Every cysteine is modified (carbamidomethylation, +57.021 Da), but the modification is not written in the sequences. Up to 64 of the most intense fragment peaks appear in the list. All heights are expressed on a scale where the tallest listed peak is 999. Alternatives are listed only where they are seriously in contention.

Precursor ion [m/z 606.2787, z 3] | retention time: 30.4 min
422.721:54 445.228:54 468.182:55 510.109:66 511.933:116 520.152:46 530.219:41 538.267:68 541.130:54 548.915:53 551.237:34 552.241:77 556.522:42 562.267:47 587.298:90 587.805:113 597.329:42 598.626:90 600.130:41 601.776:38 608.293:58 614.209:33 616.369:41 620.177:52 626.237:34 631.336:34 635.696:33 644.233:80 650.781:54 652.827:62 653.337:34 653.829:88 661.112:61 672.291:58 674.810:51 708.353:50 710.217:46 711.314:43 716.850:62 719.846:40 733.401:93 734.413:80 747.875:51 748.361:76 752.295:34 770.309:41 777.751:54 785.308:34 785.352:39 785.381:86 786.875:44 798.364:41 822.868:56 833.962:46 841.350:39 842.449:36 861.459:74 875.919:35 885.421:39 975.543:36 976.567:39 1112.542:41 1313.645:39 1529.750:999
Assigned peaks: {"y9++": 587.298, "y10++": 652.827, "y11++": 716.850, "y12+": 1529.750, "b6+": 644.233, "y11-NH3++": 708.353, "y9++ iso1": 587.805}
Top candidate: DGDPQMVWTPTREER 90%
Monoisotopic mass: 1815.8210 Da; Precursor mass error: -3.7 ppm; Share of listed intensity explained: 33%; Backbone bonds with an ion: 4 of 14; Protein match: Glycosyltransferase family 99 protein WbsX (CCNA_00669, A0A0H3C4C1); Residues: 31-45; Species: Caulobacter vibrioides; Measured neutral mass: 1815.814 Da

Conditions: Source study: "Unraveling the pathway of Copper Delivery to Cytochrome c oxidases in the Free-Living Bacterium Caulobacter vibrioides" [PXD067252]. The specimen is from Caulobacter vibrioides NA1000. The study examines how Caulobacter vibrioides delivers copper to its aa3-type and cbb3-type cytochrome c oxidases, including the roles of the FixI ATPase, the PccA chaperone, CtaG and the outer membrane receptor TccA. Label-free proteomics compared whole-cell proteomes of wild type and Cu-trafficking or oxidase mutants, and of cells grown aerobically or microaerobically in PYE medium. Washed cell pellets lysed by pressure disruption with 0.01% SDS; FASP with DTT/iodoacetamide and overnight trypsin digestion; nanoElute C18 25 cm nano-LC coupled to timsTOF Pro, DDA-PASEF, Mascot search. The sample: strain: NA1000; material: whole cells. Protein digestion was performed with trypsin. The measurements were made on timsTOF Pro.